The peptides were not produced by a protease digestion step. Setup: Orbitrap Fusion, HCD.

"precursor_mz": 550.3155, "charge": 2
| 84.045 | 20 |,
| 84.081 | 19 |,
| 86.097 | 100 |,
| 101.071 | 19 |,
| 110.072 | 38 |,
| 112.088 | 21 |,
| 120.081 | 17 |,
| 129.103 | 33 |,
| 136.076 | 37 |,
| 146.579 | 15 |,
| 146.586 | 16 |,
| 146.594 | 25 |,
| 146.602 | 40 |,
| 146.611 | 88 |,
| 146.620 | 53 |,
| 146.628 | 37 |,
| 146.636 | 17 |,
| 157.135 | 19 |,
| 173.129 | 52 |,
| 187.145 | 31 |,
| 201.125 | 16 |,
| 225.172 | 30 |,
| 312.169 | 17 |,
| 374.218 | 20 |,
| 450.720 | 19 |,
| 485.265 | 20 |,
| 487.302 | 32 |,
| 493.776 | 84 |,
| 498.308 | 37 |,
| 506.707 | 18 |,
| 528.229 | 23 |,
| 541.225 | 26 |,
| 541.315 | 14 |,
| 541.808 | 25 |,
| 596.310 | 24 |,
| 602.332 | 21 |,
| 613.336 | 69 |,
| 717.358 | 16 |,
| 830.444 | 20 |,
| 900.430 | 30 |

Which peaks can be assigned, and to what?
86.10  imm(L/I)
613.34  b5+
498.31  b4+
487.30  y4+
541.81  precursor-NH3++
596.31  b5-NH3+
112.09  imm(R-NH3)
602.33  y5+
830.44  y7+
84.05  imm(Q-NH3)
101.07  imm(Q)
717.36  y6+
541.32  precursor-H2O++

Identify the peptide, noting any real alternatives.
* RLLDDAQRL: 0.99

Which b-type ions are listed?
b4 and b5.